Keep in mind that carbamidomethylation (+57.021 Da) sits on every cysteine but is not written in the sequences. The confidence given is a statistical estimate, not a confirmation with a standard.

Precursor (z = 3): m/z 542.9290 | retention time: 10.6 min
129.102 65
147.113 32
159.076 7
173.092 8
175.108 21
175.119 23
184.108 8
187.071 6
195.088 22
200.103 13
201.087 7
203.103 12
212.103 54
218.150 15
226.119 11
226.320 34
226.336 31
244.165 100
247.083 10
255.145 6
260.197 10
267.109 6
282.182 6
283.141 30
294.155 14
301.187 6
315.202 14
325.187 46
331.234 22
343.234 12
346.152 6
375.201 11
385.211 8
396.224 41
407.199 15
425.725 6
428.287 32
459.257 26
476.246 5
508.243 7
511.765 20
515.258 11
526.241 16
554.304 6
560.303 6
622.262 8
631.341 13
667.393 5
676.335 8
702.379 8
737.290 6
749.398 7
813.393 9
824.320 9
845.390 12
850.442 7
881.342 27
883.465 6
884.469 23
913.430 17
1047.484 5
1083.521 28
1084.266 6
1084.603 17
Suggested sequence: KHNETADEAATPQSK (90%)
Modifications: none
Calculated monoisotopic mass: 1625.7645 Da
Precursor mass error: +0.4 ppm
Backbone bonds with an ion: 5 of 14
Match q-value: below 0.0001
Protein: Nucleolar and coiled-body phosphoprotein 1 (Nolc1, P41777)
Location: 592-606
Ion assignments:
129.102	y1-H2O
147.113	y1
459.257	y4
631.341	y6
173.092	y3-NH3^2
702.379	y7
560.303	y5

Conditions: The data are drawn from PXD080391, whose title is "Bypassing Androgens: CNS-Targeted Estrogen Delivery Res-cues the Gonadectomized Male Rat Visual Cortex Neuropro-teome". This sample is of Rattus norvegicus origin. Recorded for this sample: strain: Brown Norway; material: visual cortex; treatment: orchiectomy. Protease used: trypsin. Measurements were performed with Orbitrap Exploris 480 as the instrument.